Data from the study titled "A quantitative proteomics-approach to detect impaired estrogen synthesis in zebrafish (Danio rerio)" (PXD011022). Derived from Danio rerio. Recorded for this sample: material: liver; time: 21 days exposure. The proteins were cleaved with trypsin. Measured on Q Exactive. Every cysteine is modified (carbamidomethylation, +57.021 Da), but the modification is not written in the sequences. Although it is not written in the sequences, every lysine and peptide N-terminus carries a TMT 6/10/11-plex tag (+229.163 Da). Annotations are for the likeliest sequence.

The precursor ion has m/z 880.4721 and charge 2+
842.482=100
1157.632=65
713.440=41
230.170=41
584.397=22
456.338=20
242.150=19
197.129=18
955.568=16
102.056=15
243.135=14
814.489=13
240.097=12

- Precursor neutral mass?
  1758.930 Da. Working: subtract the proton mass 1.00728 from the m/z, then multiply by 2.

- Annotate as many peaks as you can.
  456.338 is b2 +IL, 584.397 is b3 +Q, 713.440 is b4 +E, 842.482 is b5 +E, 955.568 is b6 +I, 1157.632 is b8 +SD, 242.150 is y2-H2O, 243.135 is y2-NH3, 814.489 is a5, 102.056 is imm E, 230.170 is whole tag

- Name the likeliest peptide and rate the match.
  1) ILQEEISDLTEQL | high

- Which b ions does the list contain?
  b2, b3, b4, b5, b6 and b8.